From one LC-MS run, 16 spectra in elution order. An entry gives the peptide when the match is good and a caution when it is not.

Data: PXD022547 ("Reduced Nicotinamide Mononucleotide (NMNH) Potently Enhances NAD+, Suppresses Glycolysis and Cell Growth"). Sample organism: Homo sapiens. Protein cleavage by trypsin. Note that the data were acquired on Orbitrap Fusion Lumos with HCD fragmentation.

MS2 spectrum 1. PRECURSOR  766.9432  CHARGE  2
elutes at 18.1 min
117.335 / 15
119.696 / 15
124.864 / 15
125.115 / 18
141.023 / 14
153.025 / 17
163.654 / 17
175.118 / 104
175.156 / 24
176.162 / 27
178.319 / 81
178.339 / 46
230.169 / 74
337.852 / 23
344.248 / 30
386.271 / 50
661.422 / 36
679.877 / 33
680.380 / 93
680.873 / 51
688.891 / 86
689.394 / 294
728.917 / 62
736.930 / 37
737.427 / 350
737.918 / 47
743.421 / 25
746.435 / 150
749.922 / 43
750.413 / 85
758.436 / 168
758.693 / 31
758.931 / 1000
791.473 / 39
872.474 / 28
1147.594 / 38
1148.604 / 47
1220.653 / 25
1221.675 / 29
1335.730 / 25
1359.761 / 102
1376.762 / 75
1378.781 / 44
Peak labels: 175.118 y1 +R | 661.422 y3 +K[TMT6plex]E | 1147.594 y7 | 386.271 b1 +[TMT6plex]-R | 743.421 b4 +VEE | 872.474 b5 +E | 679.877 b7^2+ +K[TMT6plex]E | 758.436 precursor-17^2+ | 230.169 cleaved tag | 1148.604 y7 isotope
Sequences that fit: {"[TMT6plex]-RVEEEK[TMT6plex]ER": "90%"}

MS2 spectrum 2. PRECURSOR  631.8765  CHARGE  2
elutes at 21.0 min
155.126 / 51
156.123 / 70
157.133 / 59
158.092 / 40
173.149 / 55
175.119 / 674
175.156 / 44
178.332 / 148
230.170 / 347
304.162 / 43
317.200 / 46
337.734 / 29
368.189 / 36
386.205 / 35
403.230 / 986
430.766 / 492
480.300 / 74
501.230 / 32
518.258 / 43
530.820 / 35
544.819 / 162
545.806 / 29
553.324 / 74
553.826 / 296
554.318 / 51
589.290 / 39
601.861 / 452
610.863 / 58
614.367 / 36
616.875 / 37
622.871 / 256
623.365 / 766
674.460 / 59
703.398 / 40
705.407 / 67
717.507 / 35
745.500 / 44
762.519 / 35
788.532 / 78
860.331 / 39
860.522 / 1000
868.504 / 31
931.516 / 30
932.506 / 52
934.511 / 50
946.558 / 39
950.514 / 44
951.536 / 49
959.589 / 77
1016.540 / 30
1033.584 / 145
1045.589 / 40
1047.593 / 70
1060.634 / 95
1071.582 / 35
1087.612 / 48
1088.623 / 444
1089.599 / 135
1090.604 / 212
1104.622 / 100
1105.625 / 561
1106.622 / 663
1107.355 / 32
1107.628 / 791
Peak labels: 175.119 y1 +R | 304.162 y2 +E | 403.230 y3 +V | 518.258 y4 +D | 589.290 y5 +A | 946.558 y6 +K[TMT6plex] | 317.200 b1 +[TMT6plex]-S | 674.460 b2 +K[TMT6plex] | 745.500 b3 +A | 860.522 b4 +D | 430.766 b4^2+ | 959.589 b5 +V | 480.300 b5^2+ | 1088.623 b6 +E | 544.819 b6^2+ | 158.092 y1-17 | 386.205 y3-17 | 501.230 y4-17 | 717.507 a3 | 1060.634 a6 | 622.871 precursor-18^2+ | 623.365 precursor-17^2+ | 230.170 cleaved tag
Sequences that fit: {"[TMT6plex]-SK[TMT6plex]ADVER": "99%"}

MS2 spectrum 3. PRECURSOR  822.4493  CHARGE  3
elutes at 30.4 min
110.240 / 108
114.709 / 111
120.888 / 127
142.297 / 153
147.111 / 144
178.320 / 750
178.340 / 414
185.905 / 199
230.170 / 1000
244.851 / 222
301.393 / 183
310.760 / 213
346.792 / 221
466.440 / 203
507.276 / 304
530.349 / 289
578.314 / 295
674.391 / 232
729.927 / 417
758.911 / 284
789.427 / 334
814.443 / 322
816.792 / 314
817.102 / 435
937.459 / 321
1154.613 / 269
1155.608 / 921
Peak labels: 530.349 y3 +PGK[TMT6plex] | 507.276 b3 +[TMT6plex]-GGY | 578.314 b4 +A | 937.459 b8 | 230.170 cleaved tag
Sequences that fit: {"[TMT6plex]-GGYAGSSQAPNK[TMT6plex]SAGSGPGK[TMT6plex]": "90%"}

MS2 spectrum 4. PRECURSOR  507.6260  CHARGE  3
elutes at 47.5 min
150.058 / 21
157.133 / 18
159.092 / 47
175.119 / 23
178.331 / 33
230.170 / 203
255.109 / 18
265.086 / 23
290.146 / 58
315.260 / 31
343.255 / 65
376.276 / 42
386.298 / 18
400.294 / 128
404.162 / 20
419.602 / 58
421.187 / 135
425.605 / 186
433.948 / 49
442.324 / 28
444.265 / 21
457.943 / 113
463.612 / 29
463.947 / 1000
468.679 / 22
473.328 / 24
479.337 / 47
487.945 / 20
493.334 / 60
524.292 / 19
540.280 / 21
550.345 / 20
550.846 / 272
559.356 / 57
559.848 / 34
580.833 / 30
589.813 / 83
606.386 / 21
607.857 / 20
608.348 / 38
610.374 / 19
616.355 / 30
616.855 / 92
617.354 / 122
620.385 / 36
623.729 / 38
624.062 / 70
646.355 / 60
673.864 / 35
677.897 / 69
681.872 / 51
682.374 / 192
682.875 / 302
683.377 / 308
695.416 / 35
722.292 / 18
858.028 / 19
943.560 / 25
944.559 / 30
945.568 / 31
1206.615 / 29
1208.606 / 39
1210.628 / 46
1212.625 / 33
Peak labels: 150.058 y1 +M | 265.086 y2 +D | 421.187 y3 +R | 722.292 y5 +WD | 540.280 y6^2+ +K[TMT6plex] | 589.813 y7^2+ +V | 343.255 b1 +[TMT6plex]-I | 442.324 b2 +V | 400.294 b3^2+ +K[TMT6plex] | 493.334 b4^2+ +W | 550.846 b5^2+ +D | 404.162 y3-17 | 620.385 b6-17^2+ | 677.897 b7-17^2+ | 315.260 a1 | 159.092 imm W | 230.170 cleaved tag
Sequences that fit: {"[TMT6plex]-IVK[TMT6plex]WDRDM": "99%"}

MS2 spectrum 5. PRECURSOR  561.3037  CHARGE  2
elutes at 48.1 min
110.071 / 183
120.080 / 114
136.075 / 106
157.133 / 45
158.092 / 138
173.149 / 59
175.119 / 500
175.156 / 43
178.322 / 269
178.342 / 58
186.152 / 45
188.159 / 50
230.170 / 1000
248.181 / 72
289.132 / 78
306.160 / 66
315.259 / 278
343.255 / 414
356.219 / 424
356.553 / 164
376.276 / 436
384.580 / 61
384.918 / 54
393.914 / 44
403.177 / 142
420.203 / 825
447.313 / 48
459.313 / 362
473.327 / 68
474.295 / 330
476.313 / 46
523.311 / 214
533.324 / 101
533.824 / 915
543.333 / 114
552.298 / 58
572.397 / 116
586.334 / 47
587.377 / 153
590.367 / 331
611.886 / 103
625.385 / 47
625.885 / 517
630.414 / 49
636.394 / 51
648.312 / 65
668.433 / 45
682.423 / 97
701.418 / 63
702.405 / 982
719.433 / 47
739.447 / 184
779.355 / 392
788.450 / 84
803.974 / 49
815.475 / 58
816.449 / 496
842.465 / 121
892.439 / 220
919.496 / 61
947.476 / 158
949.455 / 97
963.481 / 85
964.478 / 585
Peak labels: 175.119 y1 +R | 306.160 y2 +M | 420.203 y3 +N | 648.312 y5 +LD | 779.355 y6 +M | 343.255 b1 +[TMT6plex]-I | 474.295 b2 +M | 587.377 b3 +L | 702.405 b4 +D | 816.449 b5 +N | 158.092 y1-17 | 289.132 y2-17 | 403.177 y3-17 | 315.259 a1 | 788.450 a5 | 552.298 precursor-18^2+ | 230.170 cleaved tag
Sequences that fit: {"[TMT6plex]-IMLDNMR": "99%"}

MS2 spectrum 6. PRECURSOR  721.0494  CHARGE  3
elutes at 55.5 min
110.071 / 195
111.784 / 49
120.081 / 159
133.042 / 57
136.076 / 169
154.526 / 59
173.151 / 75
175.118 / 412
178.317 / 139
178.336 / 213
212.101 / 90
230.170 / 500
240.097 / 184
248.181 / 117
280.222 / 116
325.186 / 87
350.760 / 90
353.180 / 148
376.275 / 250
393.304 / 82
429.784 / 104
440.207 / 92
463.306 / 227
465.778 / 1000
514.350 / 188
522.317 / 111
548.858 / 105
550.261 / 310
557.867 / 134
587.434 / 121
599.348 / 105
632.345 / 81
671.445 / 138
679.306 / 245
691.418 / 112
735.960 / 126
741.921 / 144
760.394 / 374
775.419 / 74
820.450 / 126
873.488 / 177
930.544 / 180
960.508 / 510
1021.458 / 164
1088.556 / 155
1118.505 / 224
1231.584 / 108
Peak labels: 175.118 y1 +R | 550.261 y4 +PYD | 679.306 y5 +E | 1021.458 y9 | 1118.505 y10 +P | 1231.584 y11 +L | 587.434 b1 +[TMT6plex]-K[TMT6plex] | 930.544 b4 +MPD | 465.778 b4^2+ | 522.317 b5^2+ +L | 599.348 b7^2+ +PG | 741.921 b10^2+ +AVD | 325.186 int PGAV | 136.076 imm Y | 230.170 cleaved tag
Sequences that fit: {"[TMT6plex]-K[TMT6plex]MPDLPGAVDEPYDR": "99%"}

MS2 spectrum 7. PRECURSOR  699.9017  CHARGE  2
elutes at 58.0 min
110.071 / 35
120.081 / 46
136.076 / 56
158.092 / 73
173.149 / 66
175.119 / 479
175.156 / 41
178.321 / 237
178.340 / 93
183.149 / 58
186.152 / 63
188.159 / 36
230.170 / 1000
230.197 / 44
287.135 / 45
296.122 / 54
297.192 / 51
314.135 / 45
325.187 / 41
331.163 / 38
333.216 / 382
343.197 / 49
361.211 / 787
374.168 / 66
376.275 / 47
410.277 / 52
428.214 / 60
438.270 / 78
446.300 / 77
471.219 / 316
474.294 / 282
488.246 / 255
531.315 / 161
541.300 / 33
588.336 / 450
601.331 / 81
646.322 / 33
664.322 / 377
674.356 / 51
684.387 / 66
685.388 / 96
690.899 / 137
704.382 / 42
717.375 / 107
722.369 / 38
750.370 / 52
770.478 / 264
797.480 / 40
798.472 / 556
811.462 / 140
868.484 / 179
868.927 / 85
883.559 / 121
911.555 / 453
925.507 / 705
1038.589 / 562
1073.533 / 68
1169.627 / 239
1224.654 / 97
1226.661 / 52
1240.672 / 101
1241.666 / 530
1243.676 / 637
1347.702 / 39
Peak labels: 175.119 y1 +R | 488.246 y4 +PSE | 601.331 y5 +L | 811.462 y7 +PI | 868.484 y8 +G | 925.507 y9 +G | 1038.589 y10 +I | 361.211 b1 +[TMT6plex]-M | 474.294 b2 +I | 531.315 b3 +G | 588.336 b4 +G | 685.388 b5 +P | 798.472 b6 +I | 911.555 b7 +L | 158.092 y1-17 | 287.135 y2-17 | 374.168 y3-17 | 471.219 y4-17 | 333.216 a1 | 446.300 a2 | 770.478 a6 | 883.559 a7 | 690.899 precursor-18^2+ | 296.122 int PSE-18 | 314.135 int PSE | 325.187 int IGGP | 230.170 cleaved tag
Sequences that fit: {"[TMT6plex]-MIGGPILPSER": "99%"}

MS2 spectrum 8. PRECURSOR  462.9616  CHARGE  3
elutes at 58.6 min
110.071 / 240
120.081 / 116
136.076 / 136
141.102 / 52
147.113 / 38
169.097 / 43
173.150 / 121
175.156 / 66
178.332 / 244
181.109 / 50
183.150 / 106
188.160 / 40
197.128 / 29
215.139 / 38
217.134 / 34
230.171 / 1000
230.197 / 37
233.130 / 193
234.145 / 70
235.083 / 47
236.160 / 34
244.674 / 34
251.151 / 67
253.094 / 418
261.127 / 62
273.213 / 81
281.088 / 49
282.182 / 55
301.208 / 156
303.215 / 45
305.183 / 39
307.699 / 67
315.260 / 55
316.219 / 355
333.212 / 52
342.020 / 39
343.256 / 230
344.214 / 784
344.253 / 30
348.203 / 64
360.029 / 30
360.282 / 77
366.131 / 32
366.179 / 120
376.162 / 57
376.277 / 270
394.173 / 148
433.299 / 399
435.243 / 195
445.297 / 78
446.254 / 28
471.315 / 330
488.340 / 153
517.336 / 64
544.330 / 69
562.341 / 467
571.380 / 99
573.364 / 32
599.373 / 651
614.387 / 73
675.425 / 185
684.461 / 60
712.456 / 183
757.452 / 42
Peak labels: 376.277 y1 +K[TMT6plex] | 433.299 y2 +G | 562.341 y3 +E | 675.425 y4 +I | 343.256 b1 +[TMT6plex]-I | 471.315 b2 +Q | 599.373 b3 +Q | 712.456 b4 +I | 544.330 y3-18 | 315.260 a1 | 571.380 a3 | 684.461 a4 | 230.171 cleaved tag
Sequences that fit: {"[TMT6plex]-IQQIIEGK[TMT6plex]": "99%"}

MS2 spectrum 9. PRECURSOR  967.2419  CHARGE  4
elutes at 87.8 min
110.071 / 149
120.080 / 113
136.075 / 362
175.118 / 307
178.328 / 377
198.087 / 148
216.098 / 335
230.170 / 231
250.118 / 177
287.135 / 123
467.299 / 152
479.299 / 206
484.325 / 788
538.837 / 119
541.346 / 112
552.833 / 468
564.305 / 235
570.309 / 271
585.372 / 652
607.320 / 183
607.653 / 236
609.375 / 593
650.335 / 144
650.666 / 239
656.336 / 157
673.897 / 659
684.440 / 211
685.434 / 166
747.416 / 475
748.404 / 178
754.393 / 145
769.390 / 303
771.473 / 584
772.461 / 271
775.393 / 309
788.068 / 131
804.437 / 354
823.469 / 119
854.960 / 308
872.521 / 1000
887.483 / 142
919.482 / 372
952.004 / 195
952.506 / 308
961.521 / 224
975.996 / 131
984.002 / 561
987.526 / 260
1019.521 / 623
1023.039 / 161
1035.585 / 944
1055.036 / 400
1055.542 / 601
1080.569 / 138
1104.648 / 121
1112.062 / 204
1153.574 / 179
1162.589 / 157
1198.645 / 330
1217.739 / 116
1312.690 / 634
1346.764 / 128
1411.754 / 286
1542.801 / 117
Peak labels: 175.118 y1 +R | 484.325 y4 +PVL | 585.372 y5 +T | 684.440 y6 +V | 771.473 y7 +S | 872.521 y8 +T | 1035.585 y9 +Y | 1198.645 y10 +Y | 1312.690 y11 +N | 1411.754 y12 +V | 1542.801 y13 +M | 479.299 b5^2+ | 552.833 b6^2+ +F | 1217.739 b7 +I | 609.375 b7^2+ | 673.897 b8^2+ +E | 747.416 b9^2+ +M[Oxidation] | 804.437 b10^2+ +N | 854.960 b11^2+ +T | 919.482 b12^2+ +E | 984.002 b13^2+ +E | 1019.521 b14^2+ +A | 1055.036 b15^2+ +A | 1112.062 b16^2+ +N | 1162.589 b17^2+ +T | 467.299 y4-17 | 1153.574 b17-18^2+ | 198.087 int NT-18 | 216.098 int NT | 287.135 int ANT | 120.080 imm F | 136.075 imm Y | 230.170 cleaved tag | 1055.542 b15^2+ isotope
Sequences that fit: {"[TMT6plex]-GK[TMT6plex]NQAFIEM[Oxidation]NTEEAANTMVNYYTSVTPVLR": "99%"}

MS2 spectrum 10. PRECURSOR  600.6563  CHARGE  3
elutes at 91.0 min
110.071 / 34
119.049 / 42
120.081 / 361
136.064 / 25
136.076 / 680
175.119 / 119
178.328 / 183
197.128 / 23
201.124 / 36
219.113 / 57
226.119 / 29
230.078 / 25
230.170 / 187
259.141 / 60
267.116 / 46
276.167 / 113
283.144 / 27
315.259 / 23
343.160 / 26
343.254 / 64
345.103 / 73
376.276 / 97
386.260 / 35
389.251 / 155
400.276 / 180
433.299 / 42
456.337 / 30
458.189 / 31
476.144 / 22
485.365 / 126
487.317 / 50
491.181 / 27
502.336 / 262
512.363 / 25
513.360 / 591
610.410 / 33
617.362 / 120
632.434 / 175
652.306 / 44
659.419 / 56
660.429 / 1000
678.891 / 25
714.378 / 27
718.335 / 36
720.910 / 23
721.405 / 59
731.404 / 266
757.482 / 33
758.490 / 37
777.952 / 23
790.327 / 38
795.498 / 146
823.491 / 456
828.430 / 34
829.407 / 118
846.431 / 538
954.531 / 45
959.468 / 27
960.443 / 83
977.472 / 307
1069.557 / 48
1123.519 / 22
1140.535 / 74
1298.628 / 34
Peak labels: 175.119 y1 +R | 276.167 y2 +T | 389.251 y3 +I | 502.336 y4 +L | 617.362 y5 +D | 731.404 y6 +N | 846.431 y7 +D | 977.472 y8 +M | 1140.535 y9 +Y | 343.254 b1 +[TMT6plex]-I | 400.276 b2 +G | 513.360 b3 +L | 660.429 b4 +F | 823.491 b5 +Y | 954.531 b6 +M | 1069.557 b7 +D | 1298.628 b9 +ND | 259.141 y2-17 | 714.378 y6-17 | 829.407 y7-17 | 959.468 y8-18 | 960.443 y8-17 | 1123.519 y9-17 | 315.259 a1 | 485.365 a3 | 632.434 a4 | 795.498 a5 | 230.078 int DN | 343.160 int NDL | 345.103 int DND | 458.189 int DNDL | 476.144 int MDND | 120.081 imm F | 136.076 imm Y | 230.170 cleaved tag
Sequences that fit: {"[TMT6plex]-IGLFYMDNDLITR": "99%"}

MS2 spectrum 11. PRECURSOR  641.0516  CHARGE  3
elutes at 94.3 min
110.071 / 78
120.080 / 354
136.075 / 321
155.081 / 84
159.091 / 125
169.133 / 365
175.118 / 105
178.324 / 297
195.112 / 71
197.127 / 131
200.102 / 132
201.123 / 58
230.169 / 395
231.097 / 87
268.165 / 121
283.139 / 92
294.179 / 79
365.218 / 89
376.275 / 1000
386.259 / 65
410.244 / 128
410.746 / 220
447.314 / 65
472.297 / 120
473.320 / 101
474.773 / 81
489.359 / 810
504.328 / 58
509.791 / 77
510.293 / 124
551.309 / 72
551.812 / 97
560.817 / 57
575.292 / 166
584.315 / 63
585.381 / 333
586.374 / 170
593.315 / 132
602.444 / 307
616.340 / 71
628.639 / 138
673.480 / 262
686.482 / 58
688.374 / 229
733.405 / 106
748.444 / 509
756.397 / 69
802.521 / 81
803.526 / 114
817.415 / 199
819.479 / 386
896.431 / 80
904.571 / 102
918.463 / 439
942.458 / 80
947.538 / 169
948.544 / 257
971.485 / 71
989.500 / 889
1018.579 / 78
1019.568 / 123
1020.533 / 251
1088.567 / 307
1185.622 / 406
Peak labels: 376.275 y1 +K[TMT6plex] | 489.359 y2 +L | 602.444 y3 +L | 673.480 y4 +A | 802.521 y5 +E | 472.297 b2 +[TMT6plex]-LE | 585.381 b3 +L | 748.444 b4 +Y | 819.479 b5 +A | 947.538 b6 +Q | 1018.579 b7 +A | 136.075 imm Y | 230.169 cleaved tag
Sequences that fit: {"[TMT6plex]-LELYAQATEALLK[TMT6plex]": "99%"}

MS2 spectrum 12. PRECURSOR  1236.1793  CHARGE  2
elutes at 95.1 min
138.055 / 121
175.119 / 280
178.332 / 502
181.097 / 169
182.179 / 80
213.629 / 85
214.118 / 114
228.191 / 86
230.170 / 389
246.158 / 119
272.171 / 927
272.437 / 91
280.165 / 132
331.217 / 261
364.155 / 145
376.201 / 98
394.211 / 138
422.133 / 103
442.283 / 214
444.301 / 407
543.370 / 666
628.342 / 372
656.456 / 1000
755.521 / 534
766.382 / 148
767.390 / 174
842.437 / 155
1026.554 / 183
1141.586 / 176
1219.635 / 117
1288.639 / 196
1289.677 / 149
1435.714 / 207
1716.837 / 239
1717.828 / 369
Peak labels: 175.119 y1 +R | 246.158 y2 +A | 766.382 y6 | 1435.714 y12 | 1716.837 y15 +PSP | 331.217 b1 +[TMT6plex]-T | 444.301 b2 +I | 543.370 b3 +V | 656.456 b4 +L | 755.521 b5 +V | 230.170 cleaved tag | 1717.828 y15 isotope
Sequences that fit: {"[TMT6plex]-TIVLVPSPLGQQQDMIFEAR": "90%"}

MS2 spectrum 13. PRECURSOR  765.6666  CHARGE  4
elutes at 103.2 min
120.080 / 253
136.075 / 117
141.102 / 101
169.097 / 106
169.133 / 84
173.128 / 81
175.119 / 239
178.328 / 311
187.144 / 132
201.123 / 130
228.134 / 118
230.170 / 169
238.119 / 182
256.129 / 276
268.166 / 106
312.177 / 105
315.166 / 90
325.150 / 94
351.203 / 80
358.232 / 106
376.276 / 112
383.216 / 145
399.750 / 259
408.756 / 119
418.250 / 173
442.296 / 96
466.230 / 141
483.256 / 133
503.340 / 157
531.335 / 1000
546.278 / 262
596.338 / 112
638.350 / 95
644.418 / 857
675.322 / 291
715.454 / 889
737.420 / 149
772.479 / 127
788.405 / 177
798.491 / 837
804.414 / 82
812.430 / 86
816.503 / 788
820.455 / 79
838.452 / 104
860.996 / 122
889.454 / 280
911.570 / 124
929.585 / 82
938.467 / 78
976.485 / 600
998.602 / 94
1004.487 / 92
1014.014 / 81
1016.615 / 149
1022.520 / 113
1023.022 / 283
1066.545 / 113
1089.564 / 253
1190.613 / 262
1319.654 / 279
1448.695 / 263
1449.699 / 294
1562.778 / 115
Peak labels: 175.119 y1 +R | 312.177 y2 +H | 383.216 y3 +A | 546.278 y4 +Y | 675.322 y5 +E | 788.405 y6 +L | 889.454 y7 +T | 976.485 y8 +S | 1089.564 y9 +L | 1190.613 y10 +T | 1319.654 y11 +E | 1448.695 y12 +E | 938.467 y16^2+ | 1022.520 y18^2+ +PA | 418.250 b2 +[TMT6plex]-TS | 531.335 b3 +I | 644.418 b4 +I | 715.454 b5 +A | 816.503 b6 +T | 929.585 b7 +I | 1016.615 b8 +S | 1014.014 y18-17^2+ | 798.491 b6-18 | 911.570 b7-18 | 998.602 b8-18 | 503.340 a3 | 141.102 int PA-28 | 169.097 int PA | 173.128 int SI-28 | 201.123 int SI | 228.134 int LN | 238.119 int SPA-18 | 256.129 int SPA | 315.166 int SLN | 483.256 int PASLN | 596.338 int PASLNL | 136.075 imm Y | 230.170 cleaved tag | 1449.699 y12 isotope
Sequences that fit: {"[TMT6plex]-TSIIATISPASLNLEETLSTLEYAHR": "99%"}

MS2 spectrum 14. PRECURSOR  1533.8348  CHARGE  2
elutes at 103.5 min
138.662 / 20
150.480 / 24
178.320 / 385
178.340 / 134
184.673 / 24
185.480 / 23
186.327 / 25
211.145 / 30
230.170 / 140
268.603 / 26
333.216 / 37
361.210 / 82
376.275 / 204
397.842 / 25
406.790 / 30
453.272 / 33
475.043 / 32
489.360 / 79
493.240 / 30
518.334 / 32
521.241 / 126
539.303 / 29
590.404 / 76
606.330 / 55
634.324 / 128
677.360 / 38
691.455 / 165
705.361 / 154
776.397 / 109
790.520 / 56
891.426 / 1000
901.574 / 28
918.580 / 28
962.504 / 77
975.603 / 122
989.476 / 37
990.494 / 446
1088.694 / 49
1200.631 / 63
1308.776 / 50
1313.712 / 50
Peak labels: 376.275 y1 +K[TMT6plex] | 489.360 y2 +I | 590.404 y3 +T | 691.455 y4 +T | 790.520 y5 +V | 918.580 y6 +Q | 975.603 y7 +G | 1088.694 y8 +L | 1308.776 y10 +GY | 361.210 b1 +[TMT6plex]-M | 521.241 b2 +C[Carbamidomethyl] | 634.324 b3 +L | 705.361 b4 +A | 776.397 b5 +A | 891.426 b6 +D | 990.494 b7 +V | 1200.631 b9 +PL | 1313.712 b10 +I | 333.216 a1 | 493.240 a2 | 606.330 a3 | 962.504 a7 | 211.145 int PL | 453.272 int PLIE | 230.170 cleaved tag
Sequences that fit: {"[TMT6plex]-MC[Carbamidomethyl]LAADVPLIESGTAGYLGQVTTIK[TMT6plex]": "99%"}

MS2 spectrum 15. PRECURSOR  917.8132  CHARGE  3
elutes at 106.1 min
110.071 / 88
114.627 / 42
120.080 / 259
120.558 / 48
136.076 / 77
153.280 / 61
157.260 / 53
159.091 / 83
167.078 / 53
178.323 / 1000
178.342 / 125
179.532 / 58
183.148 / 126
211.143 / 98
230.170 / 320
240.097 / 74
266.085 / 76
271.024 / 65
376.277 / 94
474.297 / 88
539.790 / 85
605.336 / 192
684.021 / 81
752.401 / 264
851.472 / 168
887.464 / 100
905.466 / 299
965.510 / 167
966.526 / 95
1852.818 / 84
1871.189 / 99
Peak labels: 905.466 y8 | 474.297 b2 +[TMT6plex]-ML | 605.336 b3 +M | 752.401 b4 +F | 851.472 b5 +V | 965.510 b6 +N | 887.464 y8-18 | 120.080 imm F | 230.170 cleaved tag
Sequences that fit: {"[TMT6plex]-MLMFVNISPLEENVSESLNSLR": "90%"}

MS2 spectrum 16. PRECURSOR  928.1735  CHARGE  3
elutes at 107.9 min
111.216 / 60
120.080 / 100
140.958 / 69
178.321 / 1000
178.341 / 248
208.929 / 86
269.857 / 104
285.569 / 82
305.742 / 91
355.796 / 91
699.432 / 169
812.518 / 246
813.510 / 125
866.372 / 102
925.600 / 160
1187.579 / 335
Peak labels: 1187.579 y11 | 699.432 b4 | 812.518 b5 +L | 925.600 b6 +L
Sequences that fit: {"[TMT6plex]-GLLWLLEEEALVPGASEDTLLER": "60%"}